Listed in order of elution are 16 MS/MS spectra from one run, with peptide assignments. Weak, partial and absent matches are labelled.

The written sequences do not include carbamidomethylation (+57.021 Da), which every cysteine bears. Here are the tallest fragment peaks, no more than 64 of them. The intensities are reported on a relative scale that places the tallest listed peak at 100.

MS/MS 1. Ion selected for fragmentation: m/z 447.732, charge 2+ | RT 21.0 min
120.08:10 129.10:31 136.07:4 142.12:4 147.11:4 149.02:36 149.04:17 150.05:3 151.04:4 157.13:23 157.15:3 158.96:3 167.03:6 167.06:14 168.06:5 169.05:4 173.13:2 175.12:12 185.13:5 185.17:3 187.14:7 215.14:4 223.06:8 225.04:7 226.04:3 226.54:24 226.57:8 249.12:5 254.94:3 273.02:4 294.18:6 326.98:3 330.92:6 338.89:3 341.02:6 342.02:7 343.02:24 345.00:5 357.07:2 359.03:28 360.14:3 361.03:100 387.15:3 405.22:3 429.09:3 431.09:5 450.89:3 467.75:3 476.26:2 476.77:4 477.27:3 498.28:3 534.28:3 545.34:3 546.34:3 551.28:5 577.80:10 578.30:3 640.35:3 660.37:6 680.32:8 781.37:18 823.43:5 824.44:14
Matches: {"ITEEQFK": "highly likely, 90%"}
Elemental formula: C40H63N9O14 | Calculated monoisotopic mass: 893.4494 Da | Bonds covered: 5 of 6 | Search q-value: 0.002 | Protein: ATP-dependent 6-phosphofructokinase (FOMPIDRAFT_1026181, S8DTB5) | Residues: 185-191 | Stretches of unproven order: E4-Q5
Assigned peaks: 129.10 (y1-H2O); 781.37 (y6); 120.08 (imm(F)); 680.32 (y5); 187.14 (a2); 294.18 (y2); 551.28 (y4); 147.11 (y1); 215.14 (b2); 405.22 (y3-NH3)

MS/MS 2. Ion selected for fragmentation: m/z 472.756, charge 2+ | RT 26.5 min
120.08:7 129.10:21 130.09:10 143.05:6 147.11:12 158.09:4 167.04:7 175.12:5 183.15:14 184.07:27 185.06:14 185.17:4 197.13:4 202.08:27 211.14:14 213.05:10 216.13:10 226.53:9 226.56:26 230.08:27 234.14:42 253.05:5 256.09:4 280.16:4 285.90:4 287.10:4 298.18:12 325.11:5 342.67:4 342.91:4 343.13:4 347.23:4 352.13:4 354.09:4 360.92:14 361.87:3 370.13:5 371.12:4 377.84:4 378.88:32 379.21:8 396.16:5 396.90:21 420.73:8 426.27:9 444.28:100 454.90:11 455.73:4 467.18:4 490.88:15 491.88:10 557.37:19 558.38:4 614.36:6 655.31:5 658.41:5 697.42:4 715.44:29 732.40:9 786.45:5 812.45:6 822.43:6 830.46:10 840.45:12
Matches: {"NDGTLPLSK": "almost certain, 99%"}
Elemental formula: C40H69N11O15 | Calculated monoisotopic mass: 943.4975 Da | Bonds covered: 8 of 8 | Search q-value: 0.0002 | Stretches of unproven order: none
Assigned peaks: 444.28 (y4); 234.14 (y2); 715.44 (y7); 202.08 (a2); 230.08 (b2); 129.10 (y1-H2O); 557.37 (y5); 183.15 (internal-LP-CO); 211.14 (internal-LP); 298.18 (internal-PLS); 147.11 (y1); 830.46 (y8); 130.09 (y1-NH3); 216.13 (y2-H2O); 213.05 (b2-NH3); 426.27 (y4-H2O); 812.45 (y8-H2O); 658.41 (y6); 370.13 (b4-H2O); 371.12 (b4-NH3); 697.42 (y7-H2O); 347.23 (y3); 280.16 (internal-PLS-H2O); 287.10 (b3)

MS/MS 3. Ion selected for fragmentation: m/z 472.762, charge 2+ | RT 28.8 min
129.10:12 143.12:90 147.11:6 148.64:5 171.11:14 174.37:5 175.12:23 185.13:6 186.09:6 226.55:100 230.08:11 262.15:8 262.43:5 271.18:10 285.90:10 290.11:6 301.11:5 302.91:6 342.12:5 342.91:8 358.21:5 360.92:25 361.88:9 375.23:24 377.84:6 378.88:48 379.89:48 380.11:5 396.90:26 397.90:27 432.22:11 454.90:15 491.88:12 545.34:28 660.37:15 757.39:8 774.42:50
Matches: {"GINDAVISR": "almost certain, 99%"}
Elemental formula: C39H69N13O14 | Calculated monoisotopic mass: 943.5087 Da | Bonds covered: 6 of 8 | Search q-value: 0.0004 | Protein: 2-oxoglutarate dehydrogenase, mitochondrial (FOMPIDRAFT_130544, S8FDL0) | Residues: 903-911 | Stretches of unproven order: G1-I2, A5-V6
Assigned peaks: 143.12 (a2); 774.42 (y7); 545.34 (y5); 375.23 (y3); 175.12 (y1); 660.37 (y6); 171.11 (b2); 262.15 (y2); 757.39 (y7-NH3); 301.11 (internal-NDA); 358.21 (y3-NH3)

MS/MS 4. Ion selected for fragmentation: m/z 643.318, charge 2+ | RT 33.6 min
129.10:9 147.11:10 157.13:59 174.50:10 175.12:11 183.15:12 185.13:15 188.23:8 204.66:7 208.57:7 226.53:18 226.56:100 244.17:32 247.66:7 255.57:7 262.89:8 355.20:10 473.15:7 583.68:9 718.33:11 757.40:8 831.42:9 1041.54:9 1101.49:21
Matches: {"AIDDNGDVIEPK": "highly likely, 90%"}
Elemental formula: C54H88N14O22 | Calculated monoisotopic mass: 1284.6198 Da | Bonds covered: 4 of 11 | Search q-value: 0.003 | Protein: Cytochrome P450 (FOMPIDRAFT_1112479, S8EKV0) | Residues: 475-486 | Stretches of unproven order: A1-I2, D3-N5, G6-E10
Assigned peaks: 157.13 (a2); 244.17 (y2); 1101.49 (y10); 185.13 (b2); 355.20 (y3-H2O); 147.11 (y1); 129.10 (y1-H2O); 757.40 (y7)

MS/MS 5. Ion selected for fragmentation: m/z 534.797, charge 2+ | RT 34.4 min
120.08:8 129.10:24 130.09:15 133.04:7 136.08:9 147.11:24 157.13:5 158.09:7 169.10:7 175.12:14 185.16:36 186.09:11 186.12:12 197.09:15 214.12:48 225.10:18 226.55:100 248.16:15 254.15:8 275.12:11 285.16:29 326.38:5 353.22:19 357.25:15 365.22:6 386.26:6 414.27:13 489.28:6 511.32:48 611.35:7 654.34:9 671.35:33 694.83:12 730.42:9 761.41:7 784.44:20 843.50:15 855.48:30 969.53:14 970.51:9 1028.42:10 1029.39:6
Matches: {"VNAICPGPLK": "almost certain, 99%"}
Elemental formula: C47H81N13O13S | Calculated monoisotopic mass: 1067.5798 Da | Bonds covered: 8 of 9 | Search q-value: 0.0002 | Stretches of unproven order: P8-L9
Assigned peaks: 214.12 (b2); 511.32 (y5); 671.35 (y6); 855.48 (y8); 285.16 (b3); 129.10 (y1-H2O); 147.11 (y1); 784.44 (y7); 357.25 (y3); 197.09 (b2-NH3); 130.09 (y1-NH3); 969.53 (y9); 414.27 (y4); 186.12 (a2); 186.09 (internal-NA); 654.34 (y6-NH3); 133.04 (imm(C(cam))); 158.09 (internal-NA-CO); 365.22 (internal-PGPL)

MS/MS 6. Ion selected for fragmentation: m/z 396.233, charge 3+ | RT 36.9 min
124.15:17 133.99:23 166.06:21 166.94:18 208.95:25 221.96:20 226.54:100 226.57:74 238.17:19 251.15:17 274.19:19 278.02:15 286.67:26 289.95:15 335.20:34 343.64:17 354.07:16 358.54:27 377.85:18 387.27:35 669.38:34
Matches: {"LHAPVPHLFR": "highly likely, 90%"}
Elemental formula: C57H87N17O11 | Calculated monoisotopic mass: 1185.6771 Da | Bonds covered: 4 of 9 | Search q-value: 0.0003 | Protein: Cytochrome P450 (FOMPIDRAFT_1026044, S8DN50) | Residues: 389-398 | Stretches of unproven order: A3-V5, H7-R10
Assigned peaks: 335.20 (y5 2+); 669.38 (y5); 358.54 (y9 3+); 286.67 (y4 2+); 251.15 (b2)

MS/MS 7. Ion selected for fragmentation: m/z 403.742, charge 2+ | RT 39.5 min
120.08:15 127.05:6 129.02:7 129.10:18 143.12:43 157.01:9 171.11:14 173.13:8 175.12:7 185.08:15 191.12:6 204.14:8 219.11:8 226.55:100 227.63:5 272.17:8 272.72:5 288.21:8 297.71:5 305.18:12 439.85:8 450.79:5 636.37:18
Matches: {"AVAFLTGK": "highly likely, 90%"}
Elemental formula: C38H63N9O10 | Calculated monoisotopic mass: 805.4698 Da | Bonds covered: 3 of 7 | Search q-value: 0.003 | Protein: Phosphatidyl-N-methylethanolamine N-methyltransferase (FOMPIDRAFT_99644, S8FCG9) | Residues: 344-351 | Stretches of unproven order: A1-V2, A3-L5, G7-K8
Assigned peaks: 143.12 (a2); 129.10 (y1-H2O); 636.37 (y6); 120.08 (imm(F)); 171.11 (b2); 305.18 (y3); 204.14 (y2)

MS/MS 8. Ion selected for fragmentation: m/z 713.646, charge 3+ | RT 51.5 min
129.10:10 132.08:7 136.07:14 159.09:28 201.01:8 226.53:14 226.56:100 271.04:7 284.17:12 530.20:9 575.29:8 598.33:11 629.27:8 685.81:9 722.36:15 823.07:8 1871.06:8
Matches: {"NDYHVNETEEWFYQHK": "highly likely, 90%"}
Elemental formula: C97H127N25O31 | Calculated monoisotopic mass: 2137.9130 Da | Bonds covered: 5 of 15 | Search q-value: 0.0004 | Stretches of unproven order: N1-H4, N6-W11, Y13-Q14, H15-K16
Assigned peaks: 159.09 (imm(W)); 722.36 (y5); 136.07 (imm(Y)); 284.17 (y2); 129.10 (y1-H2O); 530.20 (b4); 575.29 (y4); 629.27 (b5)

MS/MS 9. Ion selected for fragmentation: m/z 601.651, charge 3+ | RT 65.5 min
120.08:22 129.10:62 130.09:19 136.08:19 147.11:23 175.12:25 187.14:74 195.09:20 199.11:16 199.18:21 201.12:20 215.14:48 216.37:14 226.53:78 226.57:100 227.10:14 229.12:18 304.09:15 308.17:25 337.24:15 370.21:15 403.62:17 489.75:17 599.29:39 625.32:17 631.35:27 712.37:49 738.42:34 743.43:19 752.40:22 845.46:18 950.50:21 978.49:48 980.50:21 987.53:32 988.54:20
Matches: {"GHIYQLLPESSNFIGK": "about even, 45%", "GHIYQLIPESSNFIGK": "about even, 45%"}
Assigned peaks, assuming the first: 129.10 (y1-H2O); 712.37 (b6); 978.49 (y9); 599.29 (b5); 308.17 (b3); 147.11 (y1); 120.08 (imm(F)); 752.40 (y7); 195.09 (b2); 130.09 (y1-NH3); 136.08 (imm(Y)); 489.75 (y9 2+)

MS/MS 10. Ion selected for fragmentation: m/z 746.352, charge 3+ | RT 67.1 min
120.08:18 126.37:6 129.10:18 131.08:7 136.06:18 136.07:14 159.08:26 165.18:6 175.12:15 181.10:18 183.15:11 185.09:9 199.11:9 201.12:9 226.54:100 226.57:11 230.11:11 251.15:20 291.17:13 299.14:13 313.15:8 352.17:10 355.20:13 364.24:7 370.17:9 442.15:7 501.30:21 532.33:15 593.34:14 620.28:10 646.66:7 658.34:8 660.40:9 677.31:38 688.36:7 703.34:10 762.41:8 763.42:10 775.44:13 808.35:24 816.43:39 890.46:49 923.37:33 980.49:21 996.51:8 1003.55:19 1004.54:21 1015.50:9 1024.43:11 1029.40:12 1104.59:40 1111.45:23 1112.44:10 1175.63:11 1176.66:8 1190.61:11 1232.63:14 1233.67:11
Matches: {"EGDGTDQSKEPLSMFNPIGSK": "highly likely, 90%"}
Elemental formula: C94H149N25O36S | Calculated monoisotopic mass: 2236.0318 Da | Bonds covered: 5 of 20 | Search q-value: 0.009 | Protein: Eukaryotic translation initiation factor 3 subunit I (TIF34, S8EPW0) | Residues: 138-158 | Stretches of unproven order: E1-E10, P11-L12, S13-M14, F15-N16, P17-I18, G19-K21
Assigned peaks: 159.08 (a2); 501.30 (y5); 980.49 (y9); 251.15 (y5 2+); 129.10 (y1-H2O); 120.08 (imm(F)); 291.17 (y3); 1029.40 (b10-H2O); 1190.61 (y11); 620.28 (b12-H2O 2+); 762.41 (y7); 442.15 (b5-H2O)

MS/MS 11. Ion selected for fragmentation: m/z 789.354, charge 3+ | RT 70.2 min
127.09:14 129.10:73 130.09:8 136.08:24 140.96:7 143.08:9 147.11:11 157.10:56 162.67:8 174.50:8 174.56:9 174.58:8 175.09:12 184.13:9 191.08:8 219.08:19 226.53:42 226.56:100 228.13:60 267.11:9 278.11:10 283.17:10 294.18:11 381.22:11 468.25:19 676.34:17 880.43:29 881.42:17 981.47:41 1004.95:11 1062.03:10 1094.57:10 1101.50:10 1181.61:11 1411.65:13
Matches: {"GVAMSMYNTDDSITGFAHSSFK": "almost certain, 99%"}
Elemental formula: C102H152N26O35S2 | Calculated monoisotopic mass: 2365.0355 Da | Bonds covered: 11 of 21 | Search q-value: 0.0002 | Protein: Isocitrate dehydrogenase [NADP] (FOMPIDRAFT_1022528, S8EIW0) | Residues: 159-180 | Stretches of unproven order: G1-V2, M4-T9, D10-S12, G15-F16, A17-H18
Assigned peaks: 129.10 (a2); 228.13 (b3); 157.10 (b2); 981.47 (y9); 880.43 (y8); 136.08 (imm(Y)); 219.08 (internal-MS); 468.25 (y4); 676.34 (y6); 1411.65 (y13); 147.11 (y1); 294.18 (y2); 381.22 (y3); 278.11 (internal-YN); 1094.57 (y10); 130.09 (y1-NH3); 191.08 (internal-MS-CO)

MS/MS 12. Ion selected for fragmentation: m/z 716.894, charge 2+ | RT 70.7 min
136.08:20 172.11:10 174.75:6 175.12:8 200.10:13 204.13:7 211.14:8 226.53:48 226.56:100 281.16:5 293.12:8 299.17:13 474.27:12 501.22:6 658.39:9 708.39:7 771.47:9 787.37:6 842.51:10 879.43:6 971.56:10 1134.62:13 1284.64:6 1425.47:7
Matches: {"QAVYEALALAAQGK": "almost certain, 99%"}
Elemental formula: C64H105N17O20 | Calculated monoisotopic mass: 1431.7722 Da | Bonds covered: 7 of 13 | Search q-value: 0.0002 | Protein: alcohol dehydrogenase (FOMPIDRAFT_1032108, S8FFE8) | Residues: 311-324 | Stretches of unproven order: Q1-A2, Y4-E5, A8-L9, A10-Q12, G13-K14
Assigned peaks: 136.08 (imm(Y)); 299.17 (b3); 200.10 (b2); 1134.62 (y11); 474.27 (y5); 172.11 (a2); 842.51 (y9); 771.47 (y8); 658.39 (y7); 708.39 (precursor-NH3 2+); 204.13 (y2); 281.16 (b3-H2O)

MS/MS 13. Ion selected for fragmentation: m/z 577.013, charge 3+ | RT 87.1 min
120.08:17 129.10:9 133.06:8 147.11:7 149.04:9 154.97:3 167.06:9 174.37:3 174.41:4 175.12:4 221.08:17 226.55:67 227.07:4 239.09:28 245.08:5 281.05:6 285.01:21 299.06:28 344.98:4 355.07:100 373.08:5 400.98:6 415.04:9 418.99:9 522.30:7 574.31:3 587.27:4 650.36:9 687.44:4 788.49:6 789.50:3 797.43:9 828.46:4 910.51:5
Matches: {"KLPFNIDLTQSLLVK": "highly likely, 90%"}
Elemental formula: C81H137N19O22 | Calculated monoisotopic mass: 1728.0186 Da | Bonds covered: 4 of 14 | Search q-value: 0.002 | Protein: Heme peroxidase (FOMPIDRAFT_1052690, S8DVE2) | Residues: 4-18 | Stretches of unproven order: K1-D7, Q10-V14
Assigned peaks: 120.08 (imm(F)); 129.10 (y1-H2O); 147.11 (y1); 788.49 (y7); 828.46 (b7); 687.44 (y6)

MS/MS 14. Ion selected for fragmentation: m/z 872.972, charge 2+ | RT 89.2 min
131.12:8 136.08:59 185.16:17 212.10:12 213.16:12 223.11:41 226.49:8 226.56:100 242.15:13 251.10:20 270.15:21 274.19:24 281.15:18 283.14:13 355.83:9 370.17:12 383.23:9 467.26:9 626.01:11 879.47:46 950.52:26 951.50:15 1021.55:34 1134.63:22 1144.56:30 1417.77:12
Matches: {"LQSPNALAAPFVFDVR": "highly likely, 90%"}
Elemental formula: C81H125N21O22 | Calculated monoisotopic mass: 1743.9308 Da | Bonds covered: 6 of 15 | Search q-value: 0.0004 | Protein: HECT-type E3 ubiquitin transferase (FOMPIDRAFT_1035633, S8FNX7) | Residues: 367-382 | Stretches of unproven order: L1-Q2, S3-A6, P10-D14, V15-R16
Assigned peaks: 879.47 (y7); 1021.55 (y9); 950.52 (y8); 274.19 (y2); 1134.63 (y10); 283.14 (internal-PNA); 242.15 (b2); 370.17 (internal-SPNA); 467.26 (internal-PNALA)

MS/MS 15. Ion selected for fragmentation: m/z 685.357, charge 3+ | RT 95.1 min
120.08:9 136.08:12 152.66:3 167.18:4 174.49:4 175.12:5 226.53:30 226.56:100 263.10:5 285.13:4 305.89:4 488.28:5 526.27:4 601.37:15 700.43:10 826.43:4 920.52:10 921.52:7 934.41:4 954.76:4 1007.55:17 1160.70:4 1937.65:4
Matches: {"FDQKDAQTLSGYVLEALR": "highly likely, 90%"}
Elemental formula: C91H144N24O30 | Calculated monoisotopic mass: 2053.0480 Da | Bonds covered: 7 of 17 | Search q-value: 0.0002 | Protein: Linoleate diol synthase (FOMPIDRAFT_99109, S8FQU7) | Residues: 904-921 | Stretches of unproven order: F1-D2, Q3-L9, G11-Y12, E15-L17
Assigned peaks: 1007.55 (y9); 601.37 (y5); 136.08 (imm(Y)); 700.43 (y6); 920.52 (y8); 120.08 (imm(F)); 175.12 (y1); 263.10 (b2); 488.28 (y4)

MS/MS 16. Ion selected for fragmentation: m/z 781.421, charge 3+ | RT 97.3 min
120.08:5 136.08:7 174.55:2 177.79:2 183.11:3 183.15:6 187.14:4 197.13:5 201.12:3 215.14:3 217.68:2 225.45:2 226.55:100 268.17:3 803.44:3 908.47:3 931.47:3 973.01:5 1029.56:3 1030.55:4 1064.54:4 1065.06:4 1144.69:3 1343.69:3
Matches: {"ITALEQTEIEAIVQEIEREK": "highly likely, 90%"}
Elemental formula: C101H172N26O37 | Calculated monoisotopic mass: 2341.2377 Da | Bonds covered: 5 of 19 | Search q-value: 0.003 | Protein: Proteasome subunit alpha type (FOMPIDRAFT_148258, S8G6Z7) | Residues: 218-237 | Stretches of unproven order: I1-T2, A3-I9, E10-I12, E15-K20
Assigned peaks: 197.13 (b2-H2O); 1030.55 (y8); 187.14 (a2); 1343.69 (y11); 803.44 (y6); 931.47 (y7); 268.17 (b3-H2O); 215.14 (b2)

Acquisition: Sample origin: Fomitopsis pinicola. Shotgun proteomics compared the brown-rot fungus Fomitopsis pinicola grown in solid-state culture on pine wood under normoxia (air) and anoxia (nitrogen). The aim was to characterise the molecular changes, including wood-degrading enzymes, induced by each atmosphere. Digestion enzyme: trypsin. Source instrument: Orbitrap Exploris 480.